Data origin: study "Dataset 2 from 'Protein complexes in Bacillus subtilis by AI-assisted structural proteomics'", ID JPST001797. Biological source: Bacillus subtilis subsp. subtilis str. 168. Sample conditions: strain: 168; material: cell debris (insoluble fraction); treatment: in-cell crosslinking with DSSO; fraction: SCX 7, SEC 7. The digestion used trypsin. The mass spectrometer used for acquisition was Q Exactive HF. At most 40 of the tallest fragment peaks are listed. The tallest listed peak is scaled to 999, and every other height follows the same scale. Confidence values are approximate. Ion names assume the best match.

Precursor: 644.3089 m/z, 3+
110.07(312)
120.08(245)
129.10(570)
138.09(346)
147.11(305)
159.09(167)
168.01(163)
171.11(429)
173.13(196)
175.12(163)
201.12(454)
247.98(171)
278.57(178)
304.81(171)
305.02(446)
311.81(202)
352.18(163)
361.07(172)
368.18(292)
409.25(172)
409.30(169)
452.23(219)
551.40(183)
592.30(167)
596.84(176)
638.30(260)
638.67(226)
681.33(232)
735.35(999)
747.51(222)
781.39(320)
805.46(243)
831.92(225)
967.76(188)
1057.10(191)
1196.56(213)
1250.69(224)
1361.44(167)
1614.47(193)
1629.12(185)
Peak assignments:
735.35 y5
201.12 b2
110.07 imm(H)
368.18 y5++
638.30 y4
805.46 b8
452.23 y3
1196.56 b11
173.13 a2
159.09 imm(W)
175.12 y1
Candidate: VTVHPTLGM[Oxidation]EDPWNYR (90%)
Chemical formula: C86H127N23O26S | Monoisotopic mass: 1929.9043 Da | Mass error: +0.3 ppm | Matched intensity: 34% | Backbone bonds with an ion: 6 of 15 | Protein: 23S rRNA (uracil-C(5))-methyltransferase RlmCD (rlmCD, O31503) | Measured neutral mass: 1929.905 Da | Stretches of unproven order: V1-T2, V3-G8, M9-D11, N14-Y15